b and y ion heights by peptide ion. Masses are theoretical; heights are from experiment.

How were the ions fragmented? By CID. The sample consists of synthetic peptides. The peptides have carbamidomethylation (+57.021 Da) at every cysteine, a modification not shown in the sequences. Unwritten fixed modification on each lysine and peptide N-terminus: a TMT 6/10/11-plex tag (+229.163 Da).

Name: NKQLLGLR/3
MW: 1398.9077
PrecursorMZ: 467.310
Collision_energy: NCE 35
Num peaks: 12
175.1190 20 y1
288.2030 1 y2
344.2131 6 b1
345.2245 6 y3
351.2392 13 b2²⁺
415.2684 40 b3²⁺
471.8105 26 b4²⁺
528.8582 61 y7²⁺
556.8632 100 b6²⁺
571.3926 6 y5
613.4053 57 b7²⁺
699.4512 6 y6

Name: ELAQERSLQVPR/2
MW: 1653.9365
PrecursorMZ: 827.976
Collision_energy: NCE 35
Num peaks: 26
272.1717 9 y2
359.2128 14 b1
371.2401 5 y3
428.2616 5 y7²⁺
472.2969 11 b2
499.2987 5 y4
543.3340 11 b3
578.8298 5 b8²⁺
592.3307 5 y10²⁺
612.3828 7 y5
642.8591 50 b9²⁺
648.8727 100 y11²⁺
671.3926 14 b4
692.3933 34 b10²⁺
699.4148 20 y6
740.9197 16 b11²⁺
800.4351 32 b5
855.5159 20 y7
956.5363 9 b6
984.5585 2 y8
1043.5682 2 b7
1156.6523 5 b8
1284.7109 11 b9
1296.7383 5 y11
1383.7793 23 b10
1480.8322 9 b11

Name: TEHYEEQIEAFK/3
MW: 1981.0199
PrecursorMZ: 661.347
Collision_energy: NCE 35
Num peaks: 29
299.1633 1 b3²⁺
331.2179 1 b1
362.2156 1 y4²⁺
376.2757 35 y1
380.6950 1 b4²⁺
445.2163 7 b5²⁺
460.2605 2 b2
482.7869 3 y6²⁺
509.7376 10 b6²⁺
523.3442 47 y2
547.3082 2 y7²⁺
573.7669 81 b7²⁺
594.3813 41 y3
597.3194 5 b3
611.8295 5 y8²⁺
630.3089 100 b8²⁺
693.3611 1 y9²⁺
694.8302 61 b9²⁺
723.4238 62 y4
730.3488 97 b10²⁺
760.3827 3 b4
761.8906 1 y10²⁺
803.8830 19 b11²⁺
836.5079 13 y5
889.4253 6 b5
964.5665 1 y6
1018.4679 3 b6
1093.6091 3 y7
1146.5265 3 b7